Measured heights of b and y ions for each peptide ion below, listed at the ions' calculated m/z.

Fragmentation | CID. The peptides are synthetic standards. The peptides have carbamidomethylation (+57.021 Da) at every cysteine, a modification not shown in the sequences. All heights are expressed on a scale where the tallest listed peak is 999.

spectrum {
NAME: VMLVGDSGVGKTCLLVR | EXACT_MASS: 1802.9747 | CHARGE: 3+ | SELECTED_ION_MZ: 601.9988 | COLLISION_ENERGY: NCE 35
m/z          相対強度         帰属
175.119      1            y1
194.139      1            y3++
231.116      67           b2
274.187      2            y2
344.200      59           b3
381.221      2            y6++
387.271      6            y3
443.269      45           b4
445.268      4            y7++
473.779      16           y8++
500.290      12           b5
500.355      12           y4
522.281      2            b11++
523.313      5            y9++
551.824      14           y10++
572.805      7            b12++
595.340      20           y11++
615.317      5            b6
652.820      20           b13++
652.853      20           y12++
660.386      7            y5
681.364      268          y13++
702.349      9            b7
709.363      6            b14++
730.898      210          y14++
759.371      4            b8
761.434      9            y6
765.905      5            b15++
787.440      999          y15++
815.439      6            b16++
852.960      55           y16++
858.439      5            b9
889.529      1            y7
915.460      2            b10
946.550      1            y8
1043.555     2            b11
1045.619     1            y9
1102.640     1            y10
1144.603     1            b12
1189.672     1            y11
1304.634     1            b13
1304.699     1            y12
1417.718     1            b14
}

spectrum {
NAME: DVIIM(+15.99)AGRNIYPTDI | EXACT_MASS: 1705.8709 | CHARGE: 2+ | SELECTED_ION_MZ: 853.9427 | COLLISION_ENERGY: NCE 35
m/z          相対強度         帰属
247.129      2            y2
328.187      3            b3
348.177      11           y3
441.271      3            b4
445.229      610          y4
493.758      2            b9++
524.775      1            y9++
550.300      17           b10++
560.293      1            y10++
588.306      2            b5
608.293      240          y5
631.832      49           b11++
633.811      3            y11++
659.343      10           b6
680.358      17           b12++
690.353      7            y12++
716.365      6            b7
721.377      13           y6
730.882      7            b13++
746.895      8            y13++
788.395      61           b14++
796.429      12           y14++
835.420      23           y7
872.466      23           b8
986.509      13           b9
991.521      2            y8
1048.542     10           y9
1099.593     297          b10
1119.579     4            y10
1262.656     999          b11
1266.615     9            y11
1379.699     1            y12
}

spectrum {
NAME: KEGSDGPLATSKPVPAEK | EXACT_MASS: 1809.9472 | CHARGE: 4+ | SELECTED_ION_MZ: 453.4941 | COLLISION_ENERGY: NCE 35
m/z          相対強度         帰属
129.576      14           b2++
147.113      4            y1
174.100      1            y3++
222.626      85           y4++
258.145      13           b2
259.116      8            b5++
272.160      3            y5++
276.155      3            y2
287.627      50           b6++
315.166      8            b3
319.519      8            y9+++
320.687      49           y6++
336.153      124          b7++
343.198      67           y10+++
347.193      20           y3
380.892      6            y11+++
384.734      21           y7++
391.203      71           b12+++
392.695      211          b8++
402.198      20           b4
423.554      21           b13+++
428.214      169          b9++
428.250      169          y8++
432.250      138          y13+++
456.577      3            b14+++
470.593      9            y14+++
478.738      611          b10++
478.774      611          y9++
499.603      8            y15+++
512.607      4            b16+++
514.293      999          y10++
517.225      65           b5
518.611      21           y16+++
522.254      9            b11++
543.314      9            y5
570.835      273          y11++
574.247      188          b6
586.301      87           b12++
619.361      179          y12++
634.828      9            b13++
640.366      76           y6
647.872      23           y13++
671.299      3            b7
684.362      47           b14++
705.385      7            y14++
768.407      4            b16++
768.461      4            y7
777.412      1            y16++
784.384      33           b8
855.421      4            b9
855.493      4            y8
956.468      1            b10
956.541      1            y9
1027.578     1            y10
1043.500     2            b11
}